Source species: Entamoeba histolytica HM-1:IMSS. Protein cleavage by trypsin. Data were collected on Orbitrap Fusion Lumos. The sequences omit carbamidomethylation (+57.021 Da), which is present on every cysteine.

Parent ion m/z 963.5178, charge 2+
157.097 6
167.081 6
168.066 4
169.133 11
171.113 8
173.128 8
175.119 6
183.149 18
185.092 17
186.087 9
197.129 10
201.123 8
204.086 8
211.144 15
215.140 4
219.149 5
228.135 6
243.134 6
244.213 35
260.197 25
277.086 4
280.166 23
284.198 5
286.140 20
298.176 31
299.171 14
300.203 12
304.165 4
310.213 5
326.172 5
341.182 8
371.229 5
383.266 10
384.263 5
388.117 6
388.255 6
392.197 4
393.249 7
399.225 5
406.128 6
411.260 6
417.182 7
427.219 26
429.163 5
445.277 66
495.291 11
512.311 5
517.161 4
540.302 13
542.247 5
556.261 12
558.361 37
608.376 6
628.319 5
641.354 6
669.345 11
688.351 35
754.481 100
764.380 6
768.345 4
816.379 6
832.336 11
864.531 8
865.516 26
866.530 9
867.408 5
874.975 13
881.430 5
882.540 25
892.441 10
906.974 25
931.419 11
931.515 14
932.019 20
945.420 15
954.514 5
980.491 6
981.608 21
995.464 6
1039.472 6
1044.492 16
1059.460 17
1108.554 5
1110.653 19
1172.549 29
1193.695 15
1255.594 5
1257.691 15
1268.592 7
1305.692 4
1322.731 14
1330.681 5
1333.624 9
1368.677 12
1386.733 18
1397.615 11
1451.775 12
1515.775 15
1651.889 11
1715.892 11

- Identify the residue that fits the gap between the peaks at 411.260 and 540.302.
  The observed gap, 129.042, agrees with the residue mass of glutamate (E), 129.043.

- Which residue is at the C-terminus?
  K = lysine.

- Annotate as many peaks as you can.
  {"int(PS-CO)": 157.097, "int(PS-H2O)": 167.081, "int(PV-CO)": 169.133, "int(IG)": 171.113, "int(SL-CO)": 173.128, "a2": 183.149, "int(PS)": 185.092, "int(GQ)": 186.087, "int(PV)": 197.129, "int(SL)": 201.123, "b2": 211.144, "int(LE-CO)": 215.140, "int(VQ)": 228.135, "int(LE)": 243.134, "y2": 260.197, "int(EM[+15.9949])": 277.086, "b3-H2O": 280.166, "b3": 298.176, "int(IGQ)": 299.171, "int(PVI)": 310.213, "y3-NH3": 371.229, "a4": 383.266, "int(EEM[+15.9949]-H2O)": 388.117, "y3": 388.255, "b4-H2O": 393.249, "int(EEM[+15.9949])": 406.128, "b4": 411.260, "int(PSLE)": 427.219, "y4": 445.277, "int(PVIGQ)": 495.291, "a5": 512.311, "b5": 540.302, "int(PSLEE)": 556.261, "y5": 558.361, "int(PVIGQL)": 608.376, "a6": 641.354, "b6": 669.345, "y7": 754.481, "b7": 816.379, "y8-NH3": 865.516, "y16-CH4SO++": 874.975, "b8-CH4SO": 881.430, "y8": 882.540, "y16++": 906.974, "parent-CH4SO++": 931.515, "parent-CH4SO++ isotope": 932.019, "b8": 945.420, "parent-H2O++": 954.514, "b9-CH4SO": 980.491, "y9": 981.608, "b9": 1044.492, "b10-CH4SO": 1108.554, "y10": 1110.653, "b10": 1172.549, "y11-CH4SO": 1193.695, "y11": 1257.691, "y12-CH4SO": 1322.731, "b12": 1368.677, "y12": 1386.733, "y13-CH4SO": 1451.775, "y13": 1515.775, "y15-CH4SO": 1651.889, "y15": 1715.892}

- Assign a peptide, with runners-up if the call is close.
  IPSLEEM[+15.9949]EVQPVIGQLK
Confidence in the match: almost certain
Lower-ranked matches: none